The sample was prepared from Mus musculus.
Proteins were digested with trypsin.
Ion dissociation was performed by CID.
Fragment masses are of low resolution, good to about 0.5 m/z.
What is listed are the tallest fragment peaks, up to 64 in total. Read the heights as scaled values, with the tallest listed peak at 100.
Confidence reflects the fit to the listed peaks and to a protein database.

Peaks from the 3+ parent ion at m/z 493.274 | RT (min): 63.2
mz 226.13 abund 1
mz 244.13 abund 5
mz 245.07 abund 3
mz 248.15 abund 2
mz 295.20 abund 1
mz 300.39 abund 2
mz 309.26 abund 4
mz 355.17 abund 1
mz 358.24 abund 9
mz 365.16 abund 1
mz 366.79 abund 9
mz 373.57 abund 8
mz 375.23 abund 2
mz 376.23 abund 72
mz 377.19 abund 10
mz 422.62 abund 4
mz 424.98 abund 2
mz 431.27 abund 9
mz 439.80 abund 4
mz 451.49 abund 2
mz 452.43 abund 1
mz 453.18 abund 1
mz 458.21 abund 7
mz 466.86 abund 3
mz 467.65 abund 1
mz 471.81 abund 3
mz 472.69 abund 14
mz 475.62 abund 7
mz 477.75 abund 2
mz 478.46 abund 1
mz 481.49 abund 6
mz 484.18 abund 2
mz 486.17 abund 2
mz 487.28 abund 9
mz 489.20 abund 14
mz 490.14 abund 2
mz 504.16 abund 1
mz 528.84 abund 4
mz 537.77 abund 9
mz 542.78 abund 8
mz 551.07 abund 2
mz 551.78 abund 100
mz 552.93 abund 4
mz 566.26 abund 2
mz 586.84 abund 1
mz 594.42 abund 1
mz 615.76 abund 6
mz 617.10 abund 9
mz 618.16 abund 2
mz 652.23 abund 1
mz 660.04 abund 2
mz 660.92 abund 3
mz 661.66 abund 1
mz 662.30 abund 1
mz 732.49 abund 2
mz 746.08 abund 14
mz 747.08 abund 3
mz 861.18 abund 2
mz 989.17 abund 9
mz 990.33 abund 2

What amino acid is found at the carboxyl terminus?
K, lysine.

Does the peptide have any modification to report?
Yes, it carries a TMT 6/10/11-plex tag on the N-terminus, carbamidomethylation on C1 and a TMT 6/10/11-plex tag on K8.

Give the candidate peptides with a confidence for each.
1. [TMT6plex]-C[Carbamidomethyl]NLEDQIK[TMT6plex], almost certain, 99%

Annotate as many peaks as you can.
y4 2+: 366.79
b4 2+: 373.57
y1: 376.23
y1 13C: 377.19
y5 2+ or b5 2+: 431.27
p-H2O 3+: 487.28
y2: 489.20
y2 13C: 490.14
b7 2+: 551.78
b3 or y3: 617.10
b4: 746.08
b4 13C: 747.08
b6: 989.17
b6 13C: 990.33

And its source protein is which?
Transport and Golgi organization protein 1 homolog (Mia3, Q8BI84), residues 1513 to 1520.

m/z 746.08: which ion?
The ion b4 accounts for m/z 746.08: the first 4 residues (CNLE), charge 1+.

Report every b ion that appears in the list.
b4, b6 and b7.

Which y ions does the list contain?
y1, y2 and y4.